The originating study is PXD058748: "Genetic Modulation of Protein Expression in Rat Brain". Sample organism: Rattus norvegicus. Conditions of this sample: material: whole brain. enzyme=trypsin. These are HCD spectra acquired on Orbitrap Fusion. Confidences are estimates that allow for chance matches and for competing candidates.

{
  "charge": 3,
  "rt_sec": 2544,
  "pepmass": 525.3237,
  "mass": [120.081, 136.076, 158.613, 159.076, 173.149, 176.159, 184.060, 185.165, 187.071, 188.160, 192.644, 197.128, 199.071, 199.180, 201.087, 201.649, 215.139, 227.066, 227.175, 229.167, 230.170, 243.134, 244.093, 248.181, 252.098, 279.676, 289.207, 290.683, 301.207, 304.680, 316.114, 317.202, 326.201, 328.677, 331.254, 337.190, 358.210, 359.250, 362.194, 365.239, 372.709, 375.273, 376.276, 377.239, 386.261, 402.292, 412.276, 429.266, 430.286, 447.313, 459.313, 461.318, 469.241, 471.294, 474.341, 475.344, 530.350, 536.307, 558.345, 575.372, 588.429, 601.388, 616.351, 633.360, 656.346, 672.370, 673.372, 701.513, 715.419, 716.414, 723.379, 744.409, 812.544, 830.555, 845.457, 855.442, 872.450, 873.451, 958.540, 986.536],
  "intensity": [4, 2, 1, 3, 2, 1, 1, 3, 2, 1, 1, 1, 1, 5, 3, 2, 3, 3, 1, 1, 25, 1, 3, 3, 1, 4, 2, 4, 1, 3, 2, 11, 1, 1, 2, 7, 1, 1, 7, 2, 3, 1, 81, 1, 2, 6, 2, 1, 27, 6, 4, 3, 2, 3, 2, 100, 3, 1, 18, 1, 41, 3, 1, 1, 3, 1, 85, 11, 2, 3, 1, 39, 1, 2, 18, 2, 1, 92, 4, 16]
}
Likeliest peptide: (tmt)-SIQDAELLVK(tmt) (prob. 99%)
Modifications: a TMT 6/10/11-plex tag on the N-terminus and a TMT 6/10/11-plex tag on K10; Theoretical neutral mass: 1572.9493 Da; Precursor mass error: +0.0 ppm; Cleavages seen: 9 of 9; Taxon: Rattus norvegicus; Precursor neutral mass: 1572.949 Da; Order taken from the database: none
Ion assignments: 376.276 is y1, 475.344 is y2, 588.429 is y3, 701.513 is y4, 830.555 is y5, 317.202 is b1, 430.286 is b2, 558.345 is b3, 673.372 is b4, 744.409 is b5, 873.451 is b6, 986.536 is b7, 359.250 is y1-NH3, 812.544 is y5-H2O, 412.276 is b2-H2O, 656.346 is b4-NH3, 855.442 is b6-H2O, 289.207 is a1, 402.292 is a2, 530.350 is a3, 716.414 is a5, 845.457 is a6, 958.540 is a7, 159.076 is internal DA-CO, 187.071 is internal DA, 199.180 is internal LL-CO, 201.087 is internal AE, 215.139 is internal EL-CO, 227.175 is internal LL, 243.134 is internal EL, 244.093 is internal QD, 316.114 is internal DAE, 230.170 is cleaved tag